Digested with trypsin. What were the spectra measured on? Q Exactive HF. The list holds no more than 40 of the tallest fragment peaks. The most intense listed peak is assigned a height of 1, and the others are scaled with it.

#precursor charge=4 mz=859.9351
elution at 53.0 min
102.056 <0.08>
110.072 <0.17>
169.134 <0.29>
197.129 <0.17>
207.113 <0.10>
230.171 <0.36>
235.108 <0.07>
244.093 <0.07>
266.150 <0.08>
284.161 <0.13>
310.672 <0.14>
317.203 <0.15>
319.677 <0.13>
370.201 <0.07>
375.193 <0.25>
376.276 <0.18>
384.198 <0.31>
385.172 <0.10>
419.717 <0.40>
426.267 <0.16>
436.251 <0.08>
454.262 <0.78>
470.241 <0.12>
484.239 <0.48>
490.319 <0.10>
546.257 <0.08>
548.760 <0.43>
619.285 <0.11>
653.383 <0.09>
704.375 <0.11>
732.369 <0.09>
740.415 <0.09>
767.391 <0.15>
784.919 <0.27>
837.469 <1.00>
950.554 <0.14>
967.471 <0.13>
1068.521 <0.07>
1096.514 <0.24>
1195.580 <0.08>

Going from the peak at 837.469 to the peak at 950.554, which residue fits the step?
The step is 113.085; leucine or isoleucine (L/I) has residue mass 113.084 and matches it.

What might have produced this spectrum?
[+229.1629]-SHPSEAEEVPVSFDQPPEGTHLPSYNK[+229.1629] (prob. 99%)

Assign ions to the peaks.
102.06 (E immonium); 110.07 (H immonium); 169.13 (int(VP-CO)); 197.13 (int(VP)); 207.11 (int(SF-CO)); 230.17 (whole tag); 235.11 (int(SF)); 244.09 (int(DQ)); 266.15 (int(PVS-H2O)); 284.16 (int(PVS)); 310.67 (b(4)-H2O²⁺); 317.20 (b(1)); 319.68 (b(4)²⁺); 375.19 (b(5)-H2O²⁺); 376.28 (y(1)); 384.20 (b(5)²⁺); 385.17 (int(PSEA)); 419.72 (b(6)²⁺); 426.27 (a(2)); 436.25 (b(2)-H2O); 454.26 (b(2)); 484.24 (b(7)²⁺); 490.32 (y(2)); 546.26 (int(PVSFD)); 548.76 (b(8)²⁺); 619.29 (int(PPEGTH)); 653.38 (y(3)); 740.42 (y(4)); 767.39 (b(5)); 784.92 (y(12)²⁺); 837.47 (y(5)); 950.55 (y(6)); 967.47 (b(7)); 1068.52 (a(8)); 1096.51 (b(8)); 1195.58 (b(9))

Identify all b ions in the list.
b1, b2, b4, b5, b6, b7, b8 and b9.

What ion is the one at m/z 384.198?
The peak at m/z 384.198 is assigned to b(5)²⁺, which represents the first 5 residues (SHPSE), charge 2+.

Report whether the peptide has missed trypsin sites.
No missed sites.

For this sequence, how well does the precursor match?
The deviation from the calculated m/z of 859.9320 is +3.6 ppm.